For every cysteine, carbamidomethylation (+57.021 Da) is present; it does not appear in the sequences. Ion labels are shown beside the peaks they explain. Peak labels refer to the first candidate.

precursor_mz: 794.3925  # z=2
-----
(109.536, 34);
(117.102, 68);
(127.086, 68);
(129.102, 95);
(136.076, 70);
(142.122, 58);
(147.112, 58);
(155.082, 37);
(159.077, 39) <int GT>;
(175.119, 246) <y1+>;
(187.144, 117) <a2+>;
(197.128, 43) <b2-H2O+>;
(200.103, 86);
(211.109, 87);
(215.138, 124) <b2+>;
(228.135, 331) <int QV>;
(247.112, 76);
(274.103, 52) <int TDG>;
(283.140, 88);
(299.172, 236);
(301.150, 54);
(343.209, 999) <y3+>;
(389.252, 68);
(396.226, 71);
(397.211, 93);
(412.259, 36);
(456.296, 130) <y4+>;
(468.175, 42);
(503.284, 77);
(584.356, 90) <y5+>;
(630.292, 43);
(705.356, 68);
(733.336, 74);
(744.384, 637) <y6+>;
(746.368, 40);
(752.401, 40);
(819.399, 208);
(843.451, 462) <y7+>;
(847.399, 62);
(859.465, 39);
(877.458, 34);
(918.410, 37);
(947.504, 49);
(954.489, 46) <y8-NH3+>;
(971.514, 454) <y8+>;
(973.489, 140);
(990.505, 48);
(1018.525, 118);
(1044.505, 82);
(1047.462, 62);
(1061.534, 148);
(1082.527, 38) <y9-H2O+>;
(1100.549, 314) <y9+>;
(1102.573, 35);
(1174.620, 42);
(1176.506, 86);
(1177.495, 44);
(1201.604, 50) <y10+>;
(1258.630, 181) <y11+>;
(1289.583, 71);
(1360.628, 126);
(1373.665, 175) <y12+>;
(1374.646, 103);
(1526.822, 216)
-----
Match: LTDGTEQVCQIPAR
Estimated confidence: 99%
Close rivals: n/a
Formula: C65H110N20O24S | Theoretical neutral mass: 1586.7723 Da | Explained intensity: 56% | Bond coverage: 11 of 13 | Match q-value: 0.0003

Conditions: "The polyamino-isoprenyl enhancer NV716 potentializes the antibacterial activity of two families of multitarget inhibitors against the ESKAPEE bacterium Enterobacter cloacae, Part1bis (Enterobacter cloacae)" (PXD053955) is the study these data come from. The sample was prepared from Enterobacter cloacae. The sample: strain: ATCC 23355; material: cell lysate; extract: streptavidin enrichment of click-labelled proteins. Protein digestion was performed with trypsin. Spectrometer: Q Exactive Plus. Multiply charged fragments may be listed at their singly charged m/z, since the data were charge-deconvoluted.